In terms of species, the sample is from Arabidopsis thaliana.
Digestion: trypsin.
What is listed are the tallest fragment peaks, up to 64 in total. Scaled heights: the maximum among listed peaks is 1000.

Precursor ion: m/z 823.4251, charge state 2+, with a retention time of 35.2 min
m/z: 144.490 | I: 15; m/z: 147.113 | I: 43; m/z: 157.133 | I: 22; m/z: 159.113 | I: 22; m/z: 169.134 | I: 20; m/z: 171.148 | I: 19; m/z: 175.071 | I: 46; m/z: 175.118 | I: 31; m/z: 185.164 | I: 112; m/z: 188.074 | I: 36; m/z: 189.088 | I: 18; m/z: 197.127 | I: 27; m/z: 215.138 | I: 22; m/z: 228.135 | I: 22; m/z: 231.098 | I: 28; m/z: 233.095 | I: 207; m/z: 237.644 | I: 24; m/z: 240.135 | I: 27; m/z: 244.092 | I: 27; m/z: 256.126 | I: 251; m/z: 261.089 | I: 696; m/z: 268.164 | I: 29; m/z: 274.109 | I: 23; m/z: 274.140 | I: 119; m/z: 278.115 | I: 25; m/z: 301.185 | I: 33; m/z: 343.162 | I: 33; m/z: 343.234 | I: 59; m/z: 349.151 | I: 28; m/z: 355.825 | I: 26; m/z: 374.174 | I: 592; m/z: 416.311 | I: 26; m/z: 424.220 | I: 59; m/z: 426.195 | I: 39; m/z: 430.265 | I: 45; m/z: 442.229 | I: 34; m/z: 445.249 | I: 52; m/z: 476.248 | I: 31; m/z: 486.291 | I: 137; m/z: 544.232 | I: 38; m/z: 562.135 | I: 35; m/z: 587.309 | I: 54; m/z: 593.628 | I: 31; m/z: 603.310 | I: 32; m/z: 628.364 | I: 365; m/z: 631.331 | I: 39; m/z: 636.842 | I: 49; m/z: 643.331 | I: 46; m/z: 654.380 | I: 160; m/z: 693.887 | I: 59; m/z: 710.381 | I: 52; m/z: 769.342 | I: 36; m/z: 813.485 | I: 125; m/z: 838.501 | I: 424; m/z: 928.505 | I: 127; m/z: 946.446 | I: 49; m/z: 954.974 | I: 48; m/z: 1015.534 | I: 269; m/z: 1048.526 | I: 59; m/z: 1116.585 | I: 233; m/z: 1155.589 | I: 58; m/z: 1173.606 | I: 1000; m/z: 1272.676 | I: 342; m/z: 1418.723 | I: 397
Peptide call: MELVGTSDGKPTSPVK, secure
PTMs: none
Precursor error: -2.2 ppm
Observed mass: 1644.836 Da
Annotation: 147.113 y1 +K, 343.234 y3 +PV, 430.265 y4 +S, 628.364 y6 +PT, 813.485 y8 +GK, 928.505 y9 +D, 1015.534 y10 +S, 1116.585 y11 +T, 1173.606 y12 +G, 587.309 y12^2, 1272.676 y13 +V, 636.842 y13^2, 261.089 b2 +ME, 374.174 b3 +L, 1155.589 y12-H2O, 233.095 a2, 169.134 internal-PV-CO, 189.088 internal-TS, 197.127 internal-PV